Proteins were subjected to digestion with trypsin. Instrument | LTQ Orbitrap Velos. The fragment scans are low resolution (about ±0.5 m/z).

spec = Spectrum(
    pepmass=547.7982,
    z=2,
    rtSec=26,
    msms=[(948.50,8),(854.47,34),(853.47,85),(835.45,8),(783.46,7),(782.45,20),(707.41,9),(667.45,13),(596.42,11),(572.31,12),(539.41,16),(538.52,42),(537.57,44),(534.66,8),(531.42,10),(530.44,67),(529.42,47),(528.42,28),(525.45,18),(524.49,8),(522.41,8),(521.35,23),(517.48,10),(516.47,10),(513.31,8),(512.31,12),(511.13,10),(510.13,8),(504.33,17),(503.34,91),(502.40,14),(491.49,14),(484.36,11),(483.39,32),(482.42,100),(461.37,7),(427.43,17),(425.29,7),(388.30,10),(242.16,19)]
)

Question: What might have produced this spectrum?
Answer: LQADAAHGALK [confident]

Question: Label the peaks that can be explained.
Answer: 388.30 y4; 525.45 y5; 596.42 y6; 667.45 y7; 782.45 y8; 853.47 y9; 427.43 y9^2; 491.49 y10^2; 242.16 b2; 707.41 b7; 835.45 b9; 948.50 b10; 783.46 y8 iso1; 854.47 y9 iso1

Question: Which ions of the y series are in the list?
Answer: y4, y5, y6, y7, y8, y9 and y10.

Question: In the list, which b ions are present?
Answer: b2, b7, b9 and b10.

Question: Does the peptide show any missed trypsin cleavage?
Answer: It has none.